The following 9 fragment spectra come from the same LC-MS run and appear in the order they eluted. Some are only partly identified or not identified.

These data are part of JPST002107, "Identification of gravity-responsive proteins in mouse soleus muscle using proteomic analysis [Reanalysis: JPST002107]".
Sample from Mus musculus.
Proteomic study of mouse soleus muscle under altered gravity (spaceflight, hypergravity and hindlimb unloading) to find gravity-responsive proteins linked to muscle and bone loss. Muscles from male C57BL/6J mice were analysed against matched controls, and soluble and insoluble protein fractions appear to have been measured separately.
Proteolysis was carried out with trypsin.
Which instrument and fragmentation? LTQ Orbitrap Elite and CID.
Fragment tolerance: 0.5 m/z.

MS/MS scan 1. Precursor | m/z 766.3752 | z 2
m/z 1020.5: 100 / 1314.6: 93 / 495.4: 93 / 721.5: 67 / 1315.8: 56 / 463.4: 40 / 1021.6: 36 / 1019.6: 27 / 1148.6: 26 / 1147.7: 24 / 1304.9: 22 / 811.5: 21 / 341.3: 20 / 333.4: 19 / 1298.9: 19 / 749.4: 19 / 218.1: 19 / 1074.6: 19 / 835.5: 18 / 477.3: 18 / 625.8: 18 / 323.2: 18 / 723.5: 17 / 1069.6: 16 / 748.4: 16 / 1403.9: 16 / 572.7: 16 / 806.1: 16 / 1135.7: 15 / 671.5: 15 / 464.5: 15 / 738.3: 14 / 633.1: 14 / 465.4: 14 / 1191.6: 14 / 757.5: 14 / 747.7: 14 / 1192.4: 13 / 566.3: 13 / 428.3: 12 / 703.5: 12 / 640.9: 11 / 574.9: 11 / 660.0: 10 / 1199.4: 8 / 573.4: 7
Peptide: KVLGNPSN[Deamidated]EEMNAK
Conf.: strong
Other possibilities: KVLGNPSNEEMN[Deamidated]AK (very weak)
The site of the modification is ambiguous.
Fragment ions (first sequence):
m/z 218.1: y2
m/z 323.2: b3-H2O
m/z 341.3: b3
m/z 463.4: y4
m/z 464.5: y4 M+1
m/z 495.4: b5-NH3
m/z 703.5: y6-H2O
m/z 721.5: y6
m/z 757.5: prec-H2O^2+
m/z 811.5: b8
m/z 1020.5: y9
m/z 1021.6: y9 M+1
m/z 1069.6: b10
m/z 1191.6: y11
m/z 1314.6: b12
m/z 1315.8: b12 M+1
m/z 1403.9: y13

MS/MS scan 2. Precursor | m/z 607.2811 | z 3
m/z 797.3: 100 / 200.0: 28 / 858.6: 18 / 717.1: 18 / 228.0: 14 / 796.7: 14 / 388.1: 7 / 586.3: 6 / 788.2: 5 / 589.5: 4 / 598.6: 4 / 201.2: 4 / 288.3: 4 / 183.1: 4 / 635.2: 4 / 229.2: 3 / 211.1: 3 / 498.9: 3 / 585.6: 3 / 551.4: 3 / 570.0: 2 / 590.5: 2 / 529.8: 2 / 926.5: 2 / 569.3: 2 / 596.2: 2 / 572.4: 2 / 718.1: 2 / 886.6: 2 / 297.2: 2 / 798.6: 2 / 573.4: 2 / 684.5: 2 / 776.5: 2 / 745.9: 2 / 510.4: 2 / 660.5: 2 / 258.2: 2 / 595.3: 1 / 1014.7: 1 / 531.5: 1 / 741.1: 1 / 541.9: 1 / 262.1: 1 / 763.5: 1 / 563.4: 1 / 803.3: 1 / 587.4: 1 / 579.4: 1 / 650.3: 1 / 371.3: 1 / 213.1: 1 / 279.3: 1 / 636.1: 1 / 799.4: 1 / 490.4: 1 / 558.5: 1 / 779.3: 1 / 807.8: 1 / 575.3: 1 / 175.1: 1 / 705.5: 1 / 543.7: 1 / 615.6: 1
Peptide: NIC[Carbamidomethyl]YVITH[Carbamidomethyl]GDAKDQE
Conf.: weak
Other possibilities: NIC[Carbamidomethyl]YVITHGD[Carbamidomethyl]AKDQE (very weak)
The site of the modification is ambiguous.
Fragment ions (first sequence):
m/z 200.0: a2
m/z 211.1: b2-NH3
m/z 228.0: b2
m/z 388.1: b3
m/z 551.4: b4
m/z 717.1: y12^2+
m/z 797.3: y13^2+

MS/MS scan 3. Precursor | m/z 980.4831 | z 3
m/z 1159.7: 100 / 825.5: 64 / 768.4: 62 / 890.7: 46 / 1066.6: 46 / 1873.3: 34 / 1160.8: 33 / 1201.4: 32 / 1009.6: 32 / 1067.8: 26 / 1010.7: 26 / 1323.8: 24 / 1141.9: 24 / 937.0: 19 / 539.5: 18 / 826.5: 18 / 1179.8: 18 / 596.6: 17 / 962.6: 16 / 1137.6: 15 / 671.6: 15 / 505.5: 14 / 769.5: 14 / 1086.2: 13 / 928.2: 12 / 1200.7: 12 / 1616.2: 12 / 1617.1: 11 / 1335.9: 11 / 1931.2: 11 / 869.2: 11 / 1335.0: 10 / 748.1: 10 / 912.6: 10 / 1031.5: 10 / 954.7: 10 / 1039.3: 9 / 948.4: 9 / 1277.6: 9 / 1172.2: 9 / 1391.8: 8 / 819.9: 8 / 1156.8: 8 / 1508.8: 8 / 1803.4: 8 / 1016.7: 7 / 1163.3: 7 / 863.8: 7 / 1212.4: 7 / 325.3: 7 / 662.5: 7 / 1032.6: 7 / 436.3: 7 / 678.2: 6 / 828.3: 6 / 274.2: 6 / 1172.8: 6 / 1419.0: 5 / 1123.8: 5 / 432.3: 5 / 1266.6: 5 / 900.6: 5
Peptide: no reliable match

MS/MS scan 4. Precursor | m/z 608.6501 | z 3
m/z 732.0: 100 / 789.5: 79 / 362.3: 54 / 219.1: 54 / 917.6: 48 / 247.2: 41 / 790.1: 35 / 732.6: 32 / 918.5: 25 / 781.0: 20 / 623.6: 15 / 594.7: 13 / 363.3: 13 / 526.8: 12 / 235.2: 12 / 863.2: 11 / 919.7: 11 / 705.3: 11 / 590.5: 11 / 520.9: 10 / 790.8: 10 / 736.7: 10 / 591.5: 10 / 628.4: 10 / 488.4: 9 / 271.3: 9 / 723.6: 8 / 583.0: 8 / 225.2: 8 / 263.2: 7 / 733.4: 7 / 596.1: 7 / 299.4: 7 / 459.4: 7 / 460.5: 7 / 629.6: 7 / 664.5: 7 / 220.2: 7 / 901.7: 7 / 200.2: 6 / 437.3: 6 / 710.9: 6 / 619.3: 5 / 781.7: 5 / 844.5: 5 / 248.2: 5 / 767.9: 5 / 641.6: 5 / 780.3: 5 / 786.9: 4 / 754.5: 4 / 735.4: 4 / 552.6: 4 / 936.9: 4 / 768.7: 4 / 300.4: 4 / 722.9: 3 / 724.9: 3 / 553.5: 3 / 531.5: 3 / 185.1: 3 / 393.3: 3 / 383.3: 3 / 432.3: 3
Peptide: VFDPEGK[Carbamyl]GSLKADYVR
Conf.: moderate
Other possibilities: VFDPEGKGSLK[Carbamyl]ADYVR (very weak)
The site of the modification is ambiguous.
Fragment ions (first sequence):
m/z 219.1: a2 or y3^2+
m/z 247.2: b2
m/z 362.3: b3
m/z 363.3: b3 M+1
m/z 459.4: b4
m/z 488.4: y13^3+
m/z 526.8: y14^3+
m/z 552.6: y4
m/z 590.5: y10^2+
m/z 619.3: y11^2+
m/z 623.6: y5
m/z 732.0: y13^2+
m/z 789.5: y14^2+
m/z 863.2: y15^2+

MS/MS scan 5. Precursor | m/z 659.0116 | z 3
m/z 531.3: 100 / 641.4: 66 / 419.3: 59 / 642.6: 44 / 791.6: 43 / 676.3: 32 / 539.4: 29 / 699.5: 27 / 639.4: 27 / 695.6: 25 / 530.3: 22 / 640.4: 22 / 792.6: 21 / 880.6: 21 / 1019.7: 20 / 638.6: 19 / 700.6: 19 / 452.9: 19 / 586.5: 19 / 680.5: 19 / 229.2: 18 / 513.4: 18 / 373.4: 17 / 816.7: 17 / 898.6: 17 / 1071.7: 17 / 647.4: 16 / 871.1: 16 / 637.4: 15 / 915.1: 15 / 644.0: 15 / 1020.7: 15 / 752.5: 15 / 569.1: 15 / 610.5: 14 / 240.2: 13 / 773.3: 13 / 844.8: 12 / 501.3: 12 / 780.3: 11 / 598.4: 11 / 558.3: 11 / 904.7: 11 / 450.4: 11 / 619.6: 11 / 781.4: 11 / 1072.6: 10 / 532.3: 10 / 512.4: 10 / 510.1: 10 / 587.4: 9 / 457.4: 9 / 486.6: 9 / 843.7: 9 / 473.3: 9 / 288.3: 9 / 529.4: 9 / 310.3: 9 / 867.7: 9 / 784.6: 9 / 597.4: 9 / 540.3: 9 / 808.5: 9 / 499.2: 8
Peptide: [Carbamidomethyl]-ASEKLLGSIDIDHTQYK
Conf.: weak
Other possibilities: ASEK[Carbamidomethyl]LLGSIDIDHTQYK (very weak)
The site of the modification is ambiguous.
Fragment ions (first sequence):
m/z 310.3: y2
m/z 473.3: b4
m/z 539.4: y4
m/z 540.3: y4 M+1
m/z 586.5: b5
m/z 587.4: b5 M+1
m/z 641.4: b12-H2O^2+
m/z 676.3: y5
m/z 695.6: y12^2+
m/z 699.5: b6
m/z 791.6: y6
m/z 792.6: y6 M+1
m/z 843.7: b8
m/z 880.6: y15^2+
m/z 904.7: y7
m/z 915.1: b16^2+ or y16-H2O^2+
m/z 1019.7: y8
m/z 1020.7: y8 M+1
m/z 1071.7: b10
m/z 1072.6: b10 M+1

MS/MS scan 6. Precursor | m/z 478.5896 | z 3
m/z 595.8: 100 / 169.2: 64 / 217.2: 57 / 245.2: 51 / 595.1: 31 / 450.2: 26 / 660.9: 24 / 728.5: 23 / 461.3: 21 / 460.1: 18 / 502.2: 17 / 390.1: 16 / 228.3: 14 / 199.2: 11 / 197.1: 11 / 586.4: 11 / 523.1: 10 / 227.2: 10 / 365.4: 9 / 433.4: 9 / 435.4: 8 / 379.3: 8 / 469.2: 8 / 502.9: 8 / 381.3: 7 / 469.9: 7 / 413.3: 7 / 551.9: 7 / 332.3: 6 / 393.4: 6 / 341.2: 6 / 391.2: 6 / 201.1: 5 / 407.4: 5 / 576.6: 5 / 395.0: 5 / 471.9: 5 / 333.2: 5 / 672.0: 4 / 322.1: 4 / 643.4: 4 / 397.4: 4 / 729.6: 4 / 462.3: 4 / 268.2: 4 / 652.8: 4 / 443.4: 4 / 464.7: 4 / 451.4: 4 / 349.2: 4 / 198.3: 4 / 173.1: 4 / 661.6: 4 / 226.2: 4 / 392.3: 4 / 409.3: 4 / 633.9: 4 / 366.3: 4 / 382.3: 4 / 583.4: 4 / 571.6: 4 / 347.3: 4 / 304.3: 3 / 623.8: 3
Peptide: IMSVIK[Carbamidomethyl]EWGTGR
Conf.: moderate
Other possibilities: IMSVIKE[Carbamidomethyl]WGTGR (very weak)
The site of the modification is ambiguous.
Fragment ions (first sequence):
m/z 217.2: a2
m/z 227.2: b2-H2O
m/z 245.2: b2
m/z 304.3: a3
m/z 332.3: b3
m/z 365.4: b6^2+
m/z 390.1: y4
m/z 391.2: y4 M+1
m/z 502.2: y8^2+
m/z 523.1: b8^2+
m/z 586.4: y10-H2O^2+
m/z 595.8: y10^2+
m/z 660.9: y11^2+

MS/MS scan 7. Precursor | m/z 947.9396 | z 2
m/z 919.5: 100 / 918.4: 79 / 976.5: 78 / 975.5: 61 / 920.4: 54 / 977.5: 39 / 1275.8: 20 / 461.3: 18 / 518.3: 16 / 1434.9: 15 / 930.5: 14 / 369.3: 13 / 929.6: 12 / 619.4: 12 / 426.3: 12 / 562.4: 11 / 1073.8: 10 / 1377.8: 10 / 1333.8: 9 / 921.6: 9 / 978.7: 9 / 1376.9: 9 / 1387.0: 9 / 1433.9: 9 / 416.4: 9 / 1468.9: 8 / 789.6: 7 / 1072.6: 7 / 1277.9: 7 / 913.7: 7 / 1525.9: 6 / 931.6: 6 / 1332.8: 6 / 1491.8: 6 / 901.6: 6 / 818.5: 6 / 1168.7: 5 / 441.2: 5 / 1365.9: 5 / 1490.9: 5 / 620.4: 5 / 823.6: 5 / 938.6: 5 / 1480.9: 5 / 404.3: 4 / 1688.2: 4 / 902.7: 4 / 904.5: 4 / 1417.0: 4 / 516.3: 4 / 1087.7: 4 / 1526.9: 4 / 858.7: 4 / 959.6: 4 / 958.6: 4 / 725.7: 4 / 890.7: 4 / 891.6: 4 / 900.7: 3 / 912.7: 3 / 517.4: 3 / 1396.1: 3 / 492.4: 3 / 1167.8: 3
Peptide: unknown

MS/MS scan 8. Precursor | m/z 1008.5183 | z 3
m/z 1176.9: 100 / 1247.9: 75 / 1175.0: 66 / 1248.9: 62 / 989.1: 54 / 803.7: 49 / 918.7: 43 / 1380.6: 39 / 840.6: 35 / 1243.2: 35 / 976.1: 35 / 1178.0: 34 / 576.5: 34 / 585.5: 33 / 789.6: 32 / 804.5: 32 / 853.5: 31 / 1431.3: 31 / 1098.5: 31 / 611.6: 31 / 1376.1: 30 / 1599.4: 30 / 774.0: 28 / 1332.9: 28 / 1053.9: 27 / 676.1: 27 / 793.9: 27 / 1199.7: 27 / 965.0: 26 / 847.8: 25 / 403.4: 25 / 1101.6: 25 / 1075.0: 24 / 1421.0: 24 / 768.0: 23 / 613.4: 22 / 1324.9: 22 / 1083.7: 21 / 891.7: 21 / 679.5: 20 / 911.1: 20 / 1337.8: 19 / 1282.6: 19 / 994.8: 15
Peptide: [Carbamidomethyl]-KALQEAHQQTLDDLQAEEDKVNTLTK
Conf.: very weak
Other possibilities: K[Carbamidomethyl]ALQEAHQQTLDDLQAEEDKVNTLTK (very weak); KALQEAH[Carbamidomethyl]QQTLDDLQAEEDKVNTLTK (very weak)
The site of the modification is ambiguous.
Fragment ions (first sequence):
m/z 576.5: y5
m/z 611.6: y16^3+
m/z 803.7: y7
m/z 804.5: y7 M+1
m/z 918.7: y8
m/z 989.1: b17^2+
m/z 1053.9: b18^2+
m/z 1175.0: b20^2+
m/z 1176.9: y10
m/z 1178.0: y10 M+1
m/z 1247.9: y11
m/z 1248.9: y11 M+1
m/z 1421.0: b12

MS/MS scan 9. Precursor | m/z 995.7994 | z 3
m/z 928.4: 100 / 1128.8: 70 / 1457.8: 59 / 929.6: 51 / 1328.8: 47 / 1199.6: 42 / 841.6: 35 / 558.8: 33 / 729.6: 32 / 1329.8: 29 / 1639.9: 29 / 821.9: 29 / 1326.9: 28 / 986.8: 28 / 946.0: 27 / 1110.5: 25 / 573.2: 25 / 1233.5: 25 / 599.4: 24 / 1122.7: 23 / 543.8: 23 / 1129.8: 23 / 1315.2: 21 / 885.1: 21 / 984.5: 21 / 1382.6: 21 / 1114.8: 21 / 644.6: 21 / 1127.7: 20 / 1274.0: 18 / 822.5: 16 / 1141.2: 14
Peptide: no reliable match